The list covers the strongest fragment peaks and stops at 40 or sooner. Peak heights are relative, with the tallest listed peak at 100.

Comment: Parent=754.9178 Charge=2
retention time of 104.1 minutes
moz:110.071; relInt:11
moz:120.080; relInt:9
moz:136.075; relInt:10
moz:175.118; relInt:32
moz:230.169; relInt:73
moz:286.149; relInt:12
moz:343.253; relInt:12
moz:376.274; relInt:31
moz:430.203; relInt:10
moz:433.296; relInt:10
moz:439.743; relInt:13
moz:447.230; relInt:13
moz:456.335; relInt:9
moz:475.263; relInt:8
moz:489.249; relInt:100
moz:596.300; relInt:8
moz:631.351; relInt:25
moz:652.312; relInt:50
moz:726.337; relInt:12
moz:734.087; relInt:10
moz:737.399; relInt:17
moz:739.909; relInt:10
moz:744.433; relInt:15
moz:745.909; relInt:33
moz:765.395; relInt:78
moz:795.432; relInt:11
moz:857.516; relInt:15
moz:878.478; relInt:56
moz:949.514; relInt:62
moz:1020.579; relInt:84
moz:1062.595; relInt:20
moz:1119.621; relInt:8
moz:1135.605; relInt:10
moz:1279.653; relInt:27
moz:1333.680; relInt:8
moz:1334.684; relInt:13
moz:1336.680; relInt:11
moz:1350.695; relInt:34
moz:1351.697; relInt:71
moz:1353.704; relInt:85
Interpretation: (tmt)-GSDYLIALGSQR, high, 99%
Theoretical neutral mass: 1507.8197 Da
Bonds covered: 9 of 11
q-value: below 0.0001
Protein's organism: Felis catus
Annotation:
moz:110.071; relInt:11; label:n/a
moz:120.080; relInt:9; label:n/a
moz:136.075; relInt:10; label:Y immonium
moz:175.118; relInt:32; label:y1+
moz:230.169; relInt:73; label:tag ion
moz:286.149; relInt:12; label:y2-NH3+
moz:343.253; relInt:12; label:n/a
moz:376.274; relInt:31; label:n/a
moz:430.203; relInt:10; label:y4-NH3+
moz:433.296; relInt:10; label:n/a
moz:439.743; relInt:13; label:n/a
moz:447.230; relInt:13; label:y4+
moz:456.335; relInt:9; label:n/a
moz:475.263; relInt:8; label:n/a
moz:489.249; relInt:100; label:b3+
moz:596.300; relInt:8; label:n/a
moz:631.351; relInt:25; label:y6+
moz:652.312; relInt:50; label:b4+
moz:726.337; relInt:12; label:n/a
moz:734.087; relInt:10; label:n/a
moz:737.399; relInt:17; label:a5+
moz:739.909; relInt:10; label:n/a
moz:744.433; relInt:15; label:y7+
moz:745.909; relInt:33; label:precursor-H2O++
moz:765.395; relInt:78; label:b5+
moz:795.432; relInt:11; label:n/a
moz:857.516; relInt:15; label:y8+
moz:878.478; relInt:56; label:b6+
moz:949.514; relInt:62; label:b7+
moz:1020.579; relInt:84; label:y9+
moz:1062.595; relInt:20; label:b8+
moz:1119.621; relInt:8; label:b9+
moz:1135.605; relInt:10; label:y10+
moz:1279.653; relInt:27; label:n/a
moz:1333.680; relInt:8; label:n/a
moz:1334.684; relInt:13; label:n/a
moz:1336.680; relInt:11; label:n/a
moz:1350.695; relInt:34; label:n/a
moz:1351.697; relInt:71; label:n/a
moz:1353.704; relInt:85; label:n/a

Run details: The sample comes from Felis catus. Recorded for this sample: material: kidney cortex. Proteins were digested with trypsin. Instrument used: Orbitrap Fusion Lumos.